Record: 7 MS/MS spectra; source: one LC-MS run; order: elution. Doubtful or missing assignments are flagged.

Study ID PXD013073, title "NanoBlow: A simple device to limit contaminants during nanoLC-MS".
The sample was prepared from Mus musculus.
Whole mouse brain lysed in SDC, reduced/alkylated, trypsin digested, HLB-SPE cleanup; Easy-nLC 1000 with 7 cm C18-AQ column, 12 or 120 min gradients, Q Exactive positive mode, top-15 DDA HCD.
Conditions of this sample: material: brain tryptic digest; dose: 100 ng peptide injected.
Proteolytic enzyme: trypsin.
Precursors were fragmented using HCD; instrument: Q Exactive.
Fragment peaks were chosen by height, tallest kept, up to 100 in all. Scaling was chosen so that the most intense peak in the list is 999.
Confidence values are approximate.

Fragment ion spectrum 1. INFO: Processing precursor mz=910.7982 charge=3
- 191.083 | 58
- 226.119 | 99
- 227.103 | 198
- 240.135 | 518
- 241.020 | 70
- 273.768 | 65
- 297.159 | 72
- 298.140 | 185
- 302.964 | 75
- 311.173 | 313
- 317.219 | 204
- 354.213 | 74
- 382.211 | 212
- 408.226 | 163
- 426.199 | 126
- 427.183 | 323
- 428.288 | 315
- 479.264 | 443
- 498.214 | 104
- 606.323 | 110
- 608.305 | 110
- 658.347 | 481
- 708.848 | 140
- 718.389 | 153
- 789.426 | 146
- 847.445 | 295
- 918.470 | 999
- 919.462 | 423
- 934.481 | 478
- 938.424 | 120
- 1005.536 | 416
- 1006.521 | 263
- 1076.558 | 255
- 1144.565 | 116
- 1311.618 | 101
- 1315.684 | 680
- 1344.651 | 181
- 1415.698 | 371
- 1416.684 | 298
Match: APAPAAPAAAEPQ[Deamidated]AEAPAAAASSEQSVAVK
Conf.: 0.80
Could also be: APAPAAPAAAEPQAEAPAAAASSEQSVAVK at M+1 (confidence 0.05)
Either deamidation, or the instrument picked a heavier isotope.
Organism: Mus musculus
Ion assignments (first sequence): 227.103 int. EP; 240.135 b3; 298.140 int. AEP; 311.173 int. APAA; 317.219 y3; 382.211 int. PAAAA; 408.226 b5; 427.183 int. AEPQ[Deamidated]; 479.264 b6; 658.347 y14++; 718.389 b9; 789.426 b10; 847.445 y8; 918.470 b11; 934.481 y9; 1005.536 y10; 1076.558 y11; 1144.565 b13; 1315.684 y14; 1344.651 b15; 1415.698 b16

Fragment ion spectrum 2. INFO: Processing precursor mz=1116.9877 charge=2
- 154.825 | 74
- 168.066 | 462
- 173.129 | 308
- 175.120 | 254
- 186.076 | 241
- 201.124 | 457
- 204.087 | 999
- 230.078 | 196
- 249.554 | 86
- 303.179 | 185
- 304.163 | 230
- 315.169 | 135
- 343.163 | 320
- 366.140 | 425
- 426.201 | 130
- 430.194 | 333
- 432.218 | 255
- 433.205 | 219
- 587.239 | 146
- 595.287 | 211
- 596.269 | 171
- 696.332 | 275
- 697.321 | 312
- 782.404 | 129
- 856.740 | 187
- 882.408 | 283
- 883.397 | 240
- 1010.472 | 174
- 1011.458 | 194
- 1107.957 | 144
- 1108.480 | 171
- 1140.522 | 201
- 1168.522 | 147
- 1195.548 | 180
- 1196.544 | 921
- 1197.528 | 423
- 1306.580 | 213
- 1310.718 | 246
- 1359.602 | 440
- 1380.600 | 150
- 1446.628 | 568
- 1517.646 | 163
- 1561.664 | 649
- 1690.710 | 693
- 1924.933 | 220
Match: TVNDLEDSYGQQWTYEQ[Deamidated]R
Conf.: 0.50
Could also be: TVNDLEDSYGQQ[Deamidated]WTYEQR (confidence 0.20); TVNDLEDSYGQ[Deamidated]QWTYEQR (confidence 0.20)
The peaks do not settle the modification site.
Organism: Mus musculus
Ion assignments (first sequence): 173.129 a2; 175.120 y1; 201.124 b2; 230.078 int. ND; 304.163 y2; 315.169 b3; 343.163 int. NDL; 430.194 b4; 433.205 y3; 596.269 y4; 697.321 y5; 883.397 y6; 1011.458 y7; 1108.480 precursor-NH3++; 1196.544 y9; 1359.602 y10; 1446.628 y11; 1561.664 y12; 1690.710 y13

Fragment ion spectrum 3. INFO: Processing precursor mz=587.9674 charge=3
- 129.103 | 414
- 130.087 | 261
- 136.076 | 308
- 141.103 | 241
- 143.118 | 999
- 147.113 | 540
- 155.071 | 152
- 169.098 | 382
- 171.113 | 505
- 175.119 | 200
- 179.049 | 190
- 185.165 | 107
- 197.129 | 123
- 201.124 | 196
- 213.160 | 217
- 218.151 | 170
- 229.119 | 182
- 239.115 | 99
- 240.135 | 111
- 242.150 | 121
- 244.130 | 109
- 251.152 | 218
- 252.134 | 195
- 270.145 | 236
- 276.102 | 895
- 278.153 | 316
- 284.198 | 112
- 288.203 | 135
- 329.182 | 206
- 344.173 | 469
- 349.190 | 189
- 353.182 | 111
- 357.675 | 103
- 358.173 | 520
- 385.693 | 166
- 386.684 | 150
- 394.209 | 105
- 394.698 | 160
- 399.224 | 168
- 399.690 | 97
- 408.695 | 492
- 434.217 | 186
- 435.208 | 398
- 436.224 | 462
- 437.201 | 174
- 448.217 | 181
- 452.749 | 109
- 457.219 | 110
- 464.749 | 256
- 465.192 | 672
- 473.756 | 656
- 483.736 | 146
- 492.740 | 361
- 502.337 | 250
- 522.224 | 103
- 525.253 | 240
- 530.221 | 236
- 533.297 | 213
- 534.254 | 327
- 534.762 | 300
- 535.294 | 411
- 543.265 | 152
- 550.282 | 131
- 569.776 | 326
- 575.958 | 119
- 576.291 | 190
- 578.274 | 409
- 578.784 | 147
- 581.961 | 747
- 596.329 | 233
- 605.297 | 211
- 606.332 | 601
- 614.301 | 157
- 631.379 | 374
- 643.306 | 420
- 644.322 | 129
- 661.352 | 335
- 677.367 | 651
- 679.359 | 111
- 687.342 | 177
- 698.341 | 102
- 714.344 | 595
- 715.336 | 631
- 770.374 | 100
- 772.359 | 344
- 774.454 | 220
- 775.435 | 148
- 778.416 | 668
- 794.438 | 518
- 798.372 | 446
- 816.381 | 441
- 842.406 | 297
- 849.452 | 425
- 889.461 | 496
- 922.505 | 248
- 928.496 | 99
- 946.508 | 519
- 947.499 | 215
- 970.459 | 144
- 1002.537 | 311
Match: C[Pyro-carbamidomethyl]AIHLHTPATAAVSAMK
Conf.: 0.70
Could also be: -
Ion assignments: 129.103 y1-H2O; 130.087 y1-NH3; 141.103 int. PA-CO; 143.118 int. AV-CO; 147.113 y1; 169.098 int. PA; 171.113 int. AV; 239.115 int. HT; 242.150 int. AAV; 244.130 int. ATA; 251.152 int. IH; 252.134 int. TPA-H2O; 270.145 int. TPA; 278.153 y2; 329.182 int. AAVS; 349.190 y3; 358.173 b6++; 399.690 b7-H2O++; 408.695 b7++; 436.224 y4; 437.201 a4; 448.217 b8-H2O++; 457.219 b8++; 464.749 y10-H2O++; 465.192 b4; 473.756 y10++; 483.736 b9-H2O++; 492.740 b9++; 534.254 b10-H2O++; 535.294 y5; 543.265 b10++; 550.282 a5; 569.776 b11-H2O++; 578.274 b5; 578.784 b11++; 581.961 precursor-H2O+++; 605.297 b12-H2O++; 606.332 y6; 614.301 b12++; 677.367 y7; 687.342 a6; 698.341 b14-H2O++; 715.336 b6; 778.416 y8; 798.372 b7-H2O; 816.381 b7; 849.452 y9; 928.496 y10-H2O; 946.508 y10

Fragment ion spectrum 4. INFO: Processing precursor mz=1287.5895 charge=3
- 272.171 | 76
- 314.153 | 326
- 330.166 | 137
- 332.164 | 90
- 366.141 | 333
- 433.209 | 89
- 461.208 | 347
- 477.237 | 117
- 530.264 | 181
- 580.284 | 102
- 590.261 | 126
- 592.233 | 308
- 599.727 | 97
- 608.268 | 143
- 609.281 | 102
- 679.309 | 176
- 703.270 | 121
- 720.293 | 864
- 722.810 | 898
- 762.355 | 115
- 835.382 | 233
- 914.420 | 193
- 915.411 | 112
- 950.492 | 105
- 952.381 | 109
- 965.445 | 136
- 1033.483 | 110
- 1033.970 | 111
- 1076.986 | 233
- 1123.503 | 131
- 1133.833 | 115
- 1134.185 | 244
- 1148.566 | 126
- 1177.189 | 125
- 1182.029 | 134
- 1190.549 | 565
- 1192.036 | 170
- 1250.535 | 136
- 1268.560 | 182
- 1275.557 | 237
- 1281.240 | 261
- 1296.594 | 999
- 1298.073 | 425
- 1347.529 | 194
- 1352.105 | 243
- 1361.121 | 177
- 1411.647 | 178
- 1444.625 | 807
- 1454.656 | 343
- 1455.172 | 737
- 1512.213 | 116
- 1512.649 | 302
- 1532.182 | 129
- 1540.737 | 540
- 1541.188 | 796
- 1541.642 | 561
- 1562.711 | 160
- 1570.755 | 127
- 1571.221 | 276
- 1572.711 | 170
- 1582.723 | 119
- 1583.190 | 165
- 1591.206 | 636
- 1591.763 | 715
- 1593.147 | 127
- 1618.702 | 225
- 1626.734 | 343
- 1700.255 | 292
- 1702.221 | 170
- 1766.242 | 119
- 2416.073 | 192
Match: MSLEFATGDSTQPN[Deamidated]GGLSHTGTPKPPGVQMDQPC[Carbamidomethyl]C[Carbamidomethyl]R at M+1
Conf.: 0.90
Could also be: -
PTMs: deamidation on N14, carbamidomethylation on C34 and carbamidomethylation on C35 | Organism: Mus musculus
Ion assignments: 314.153 b3-H2O; 330.166 int. SLE; 332.164 b3; 433.209 a4; 461.208 b4; 477.237 int. SLEF; 580.284 a5; 590.261 b5-H2O; 592.233 y4; 608.268 b5; 679.309 b6; 703.270 y5-NH3; 720.293 y5; 722.810 y12++; 762.355 b7-H2O; 835.382 y14++; 914.420 y16++; 1033.483 y18++; 1076.986 y19++; 1182.029 y22-NH3++; 1190.549 y22++; 1250.535 b12-H2O; 1268.560 b12; 1281.240 precursor-H2O+++; 1296.594 y24++; 1352.105 y25-NH3++; 1444.625 y12; 1454.656 y27++; 1532.182 y29-NH3++; 1572.711 y13; 1591.206 y30++; 1626.734 y31++; 1700.255 y32++; 2416.073 b24

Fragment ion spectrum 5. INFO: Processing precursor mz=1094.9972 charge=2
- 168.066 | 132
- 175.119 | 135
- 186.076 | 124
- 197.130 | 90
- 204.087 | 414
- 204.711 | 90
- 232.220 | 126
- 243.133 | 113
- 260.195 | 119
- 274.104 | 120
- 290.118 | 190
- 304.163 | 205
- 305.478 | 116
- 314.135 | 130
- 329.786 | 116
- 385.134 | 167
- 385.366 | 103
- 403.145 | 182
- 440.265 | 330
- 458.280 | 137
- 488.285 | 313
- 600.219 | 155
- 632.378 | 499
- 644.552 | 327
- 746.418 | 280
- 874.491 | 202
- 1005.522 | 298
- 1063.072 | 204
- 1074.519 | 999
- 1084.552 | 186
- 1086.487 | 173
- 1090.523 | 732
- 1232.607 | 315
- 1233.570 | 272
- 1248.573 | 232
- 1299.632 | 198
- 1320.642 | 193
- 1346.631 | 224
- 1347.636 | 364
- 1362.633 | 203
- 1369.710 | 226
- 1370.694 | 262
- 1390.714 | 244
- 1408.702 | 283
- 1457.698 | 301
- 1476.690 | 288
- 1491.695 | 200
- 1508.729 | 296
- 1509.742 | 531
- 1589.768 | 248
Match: ASMMYLENGTPDTAAM[Oxidation]ALER at M+1
Conf.: 0.65
Could also be: ASMM[Oxidation]YLENGTPDTAAMALER at M+1 (confidence 0.20)
The peaks do not settle the modification site.
Organism: Mus musculus
Ion assignments (first sequence): 175.119 y1; 290.118 b3; 304.163 y2; 403.145 b4-H2O; 488.285 y4; 1090.523 y10; 1362.633 y13

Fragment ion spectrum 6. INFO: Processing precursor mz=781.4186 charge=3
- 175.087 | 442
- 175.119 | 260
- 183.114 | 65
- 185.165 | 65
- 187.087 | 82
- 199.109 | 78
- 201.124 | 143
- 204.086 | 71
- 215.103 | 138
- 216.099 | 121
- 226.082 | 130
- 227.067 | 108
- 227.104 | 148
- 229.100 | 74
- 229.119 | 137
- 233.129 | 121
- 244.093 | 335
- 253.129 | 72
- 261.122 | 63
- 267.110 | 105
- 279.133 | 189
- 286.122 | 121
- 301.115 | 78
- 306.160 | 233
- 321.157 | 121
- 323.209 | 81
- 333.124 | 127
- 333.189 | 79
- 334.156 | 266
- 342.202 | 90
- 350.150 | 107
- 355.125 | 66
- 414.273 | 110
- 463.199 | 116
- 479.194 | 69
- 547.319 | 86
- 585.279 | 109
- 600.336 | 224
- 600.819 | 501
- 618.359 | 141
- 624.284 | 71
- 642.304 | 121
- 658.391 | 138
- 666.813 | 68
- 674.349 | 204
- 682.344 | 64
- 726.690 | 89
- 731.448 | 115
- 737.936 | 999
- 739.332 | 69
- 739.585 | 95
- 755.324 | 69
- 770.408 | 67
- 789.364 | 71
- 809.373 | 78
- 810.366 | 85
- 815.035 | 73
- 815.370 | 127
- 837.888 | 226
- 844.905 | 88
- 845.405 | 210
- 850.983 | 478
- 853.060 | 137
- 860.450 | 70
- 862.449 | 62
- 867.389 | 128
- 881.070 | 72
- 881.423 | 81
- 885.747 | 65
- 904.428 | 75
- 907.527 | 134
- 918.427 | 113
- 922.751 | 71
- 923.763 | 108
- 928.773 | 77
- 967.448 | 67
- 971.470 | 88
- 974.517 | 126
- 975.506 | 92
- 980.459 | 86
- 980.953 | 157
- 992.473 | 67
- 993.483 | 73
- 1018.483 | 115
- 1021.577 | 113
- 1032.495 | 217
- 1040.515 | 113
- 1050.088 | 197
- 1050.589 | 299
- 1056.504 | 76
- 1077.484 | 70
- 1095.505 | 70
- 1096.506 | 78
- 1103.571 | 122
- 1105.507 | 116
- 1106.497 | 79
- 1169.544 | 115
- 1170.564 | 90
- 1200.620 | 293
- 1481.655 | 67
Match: DQGPMLPEPPKN[Deamidated]QSPVVLGPIK
Conf.: 0.55
Could also be: DQGPMLPEPPKNQ[Deamidated]SPVVLGPIK (confidence 0.20)
The peaks do not settle the modification site.
Ion assignments (first sequence): 216.099 a2; 226.082 b2-H2O; 227.067 b2-NH3; 244.093 b2; 286.122 int. GPM; 301.115 b3; 323.209 int. PPK; 414.273 y4; 624.284 b6-H2O; 737.936 y14++; 850.983 y16++; 907.527 y17++; 1021.577 y19++; 1050.088 y20++; 1050.589 y20++ iso1

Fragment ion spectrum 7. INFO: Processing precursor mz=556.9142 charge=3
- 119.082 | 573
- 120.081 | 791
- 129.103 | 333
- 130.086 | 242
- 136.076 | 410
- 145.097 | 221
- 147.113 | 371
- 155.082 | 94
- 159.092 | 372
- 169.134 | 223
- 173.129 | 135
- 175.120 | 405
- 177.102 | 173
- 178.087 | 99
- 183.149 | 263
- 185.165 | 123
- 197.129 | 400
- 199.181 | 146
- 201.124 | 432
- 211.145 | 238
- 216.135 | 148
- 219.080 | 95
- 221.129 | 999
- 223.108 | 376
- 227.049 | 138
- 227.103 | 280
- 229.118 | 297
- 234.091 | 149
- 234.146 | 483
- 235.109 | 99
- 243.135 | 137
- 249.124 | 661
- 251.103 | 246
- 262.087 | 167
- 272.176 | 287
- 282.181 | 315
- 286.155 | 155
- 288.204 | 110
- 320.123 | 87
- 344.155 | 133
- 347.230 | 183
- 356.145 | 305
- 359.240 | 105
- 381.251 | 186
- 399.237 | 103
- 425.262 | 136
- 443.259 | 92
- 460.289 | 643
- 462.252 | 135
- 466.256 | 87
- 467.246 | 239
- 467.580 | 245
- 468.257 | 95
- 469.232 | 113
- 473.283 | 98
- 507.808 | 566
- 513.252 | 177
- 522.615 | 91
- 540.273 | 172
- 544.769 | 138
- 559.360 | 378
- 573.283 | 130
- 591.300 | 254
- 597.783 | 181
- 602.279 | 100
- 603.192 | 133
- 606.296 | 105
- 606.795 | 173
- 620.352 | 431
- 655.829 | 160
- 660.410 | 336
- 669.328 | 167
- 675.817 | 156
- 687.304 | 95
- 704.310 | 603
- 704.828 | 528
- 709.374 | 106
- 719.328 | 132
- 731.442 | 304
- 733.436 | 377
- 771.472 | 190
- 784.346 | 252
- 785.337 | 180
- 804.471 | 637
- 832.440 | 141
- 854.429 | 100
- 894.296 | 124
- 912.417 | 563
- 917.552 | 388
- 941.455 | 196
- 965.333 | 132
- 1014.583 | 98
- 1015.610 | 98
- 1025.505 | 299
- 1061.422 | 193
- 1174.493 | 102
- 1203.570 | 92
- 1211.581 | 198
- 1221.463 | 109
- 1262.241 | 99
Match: TC[Carbamidomethyl]GFDFSGALEDISK + a sodium ion in place of a proton (+21.982 Da) (site open)
Conf.: 0.90
Could also be: -
Organism: Mus musculus
Ion assignments: 120.081 imm(F); 129.103 y1-H2O; 130.086 y1-NH3; 147.113 y1; 216.135 y2-H2O; 234.091 a2; 234.146 y2; 262.087 b2; 347.230 y3; 462.252 y4; 573.283 y5-H2O; 591.300 y5; 602.279 y11++; 603.192 b5; 675.817 y12++; 704.310 y13++; 784.346 y14++; 832.440 y8; 894.296 b8; 965.333 b9; 1203.570 y11